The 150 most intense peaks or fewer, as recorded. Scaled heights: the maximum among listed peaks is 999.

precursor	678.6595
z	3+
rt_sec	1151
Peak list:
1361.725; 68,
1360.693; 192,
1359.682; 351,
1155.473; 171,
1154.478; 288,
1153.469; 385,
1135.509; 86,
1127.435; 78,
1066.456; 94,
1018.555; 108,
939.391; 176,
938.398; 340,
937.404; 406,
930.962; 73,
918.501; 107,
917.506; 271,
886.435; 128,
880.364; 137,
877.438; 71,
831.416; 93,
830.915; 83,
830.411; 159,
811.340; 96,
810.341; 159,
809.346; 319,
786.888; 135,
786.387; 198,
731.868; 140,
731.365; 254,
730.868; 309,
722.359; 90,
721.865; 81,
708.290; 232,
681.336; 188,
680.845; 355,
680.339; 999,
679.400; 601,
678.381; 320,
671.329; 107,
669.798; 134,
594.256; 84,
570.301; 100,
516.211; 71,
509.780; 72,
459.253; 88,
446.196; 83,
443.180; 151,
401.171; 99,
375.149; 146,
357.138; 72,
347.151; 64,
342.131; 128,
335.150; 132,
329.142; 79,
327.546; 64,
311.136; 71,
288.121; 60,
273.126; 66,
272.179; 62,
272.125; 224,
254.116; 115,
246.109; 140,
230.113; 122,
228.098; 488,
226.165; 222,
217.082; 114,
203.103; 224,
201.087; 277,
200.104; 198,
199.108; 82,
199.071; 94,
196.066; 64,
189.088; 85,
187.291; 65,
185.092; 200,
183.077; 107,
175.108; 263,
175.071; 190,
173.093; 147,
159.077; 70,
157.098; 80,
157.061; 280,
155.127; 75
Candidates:
1. SSAEAQTPEDTPNK(+8)SGAEAK(+8) - 0.99
Calculated mass: 2032.9520 Da
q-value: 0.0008
Stretches of unproven order: P8-D10, P12-K14, S15-E18
Matched peaks: y1 155.127, b2-H2O 157.061, int. SA 159.077, int. AE-CO 173.093, b2 175.071, int. AE-H2O 183.077, int. DT-CO 189.088, int. DT-H2O 199.071, int. TP 199.108, int. AQ 200.104, int. AE 201.087, int. DT 217.082, y2 226.165, b3-H2O 228.098, int. QT 230.113, b3 246.109, int. AEA-H2O 254.116, int. AEA 272.125, int. AEA isotope 273.126, int. SAE 288.121, int. PED 342.131, b4-H2O 357.138, b4 375.149, int. TPED 443.180, b5 446.196, y9(2+) 459.253, y10(2+) 509.780, y6 570.301, y13-H2O(2+) 671.329, y13(2+) 680.339, y13(2+) isotope 680.845, y14-H2O(2+) 721.865, y14-NH3(2+) 722.359, y14(2+) 730.868, y14(2+) isotope 731.365, y14(2+) 2nd isotope 731.868, y15-NH3(2+) 786.387, y15-NH3(2+) isotope 786.888, y16(2+) 830.411, y16(2+) isotope 830.915, y16(2+) 2nd isotope 831.416, y17-NH3(2+) 886.435, y9 917.506, y10 1018.555, y13 1359.682, y13 isotope 1360.693

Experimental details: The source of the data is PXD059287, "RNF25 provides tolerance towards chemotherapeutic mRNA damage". Species: Homo sapiens. Conditions of this sample: strain: HAP1; material: cells; dose: 5 µM; time: 4 hours; extract: diGly (ubiquitin remnant) peptide enrichment. The enzyme used for digestion was trypsin. MS2 spectra: HCD, acquired on Q Exactive Plus.